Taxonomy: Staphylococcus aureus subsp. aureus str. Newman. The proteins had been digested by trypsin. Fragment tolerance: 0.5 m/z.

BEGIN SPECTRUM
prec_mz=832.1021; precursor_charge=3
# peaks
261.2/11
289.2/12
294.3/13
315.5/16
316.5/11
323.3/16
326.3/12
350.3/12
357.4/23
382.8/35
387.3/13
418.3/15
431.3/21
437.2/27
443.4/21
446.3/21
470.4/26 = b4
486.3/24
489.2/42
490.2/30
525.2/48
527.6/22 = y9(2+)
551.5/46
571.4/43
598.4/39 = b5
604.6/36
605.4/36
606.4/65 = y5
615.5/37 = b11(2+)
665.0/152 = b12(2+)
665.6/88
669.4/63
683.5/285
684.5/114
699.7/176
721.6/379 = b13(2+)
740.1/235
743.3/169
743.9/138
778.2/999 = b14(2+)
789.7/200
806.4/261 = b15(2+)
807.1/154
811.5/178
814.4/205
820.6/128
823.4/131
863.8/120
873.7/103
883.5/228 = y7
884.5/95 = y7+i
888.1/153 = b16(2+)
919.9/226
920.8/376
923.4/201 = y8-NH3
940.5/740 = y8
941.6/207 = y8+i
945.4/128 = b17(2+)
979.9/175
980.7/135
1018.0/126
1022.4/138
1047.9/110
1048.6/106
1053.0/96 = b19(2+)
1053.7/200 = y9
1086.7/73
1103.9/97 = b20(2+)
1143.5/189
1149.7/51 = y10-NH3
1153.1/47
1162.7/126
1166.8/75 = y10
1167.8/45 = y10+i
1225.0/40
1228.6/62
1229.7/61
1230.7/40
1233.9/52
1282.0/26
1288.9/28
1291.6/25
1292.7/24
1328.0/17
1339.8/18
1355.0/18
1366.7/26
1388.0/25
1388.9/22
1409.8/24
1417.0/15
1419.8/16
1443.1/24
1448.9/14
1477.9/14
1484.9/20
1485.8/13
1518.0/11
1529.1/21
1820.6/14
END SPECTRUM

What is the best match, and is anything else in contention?
1. VKEIKDNPAAYVLLGYNDTTNR (99%)

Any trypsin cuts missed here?
The number of missed sites is 2: after K2 and K5.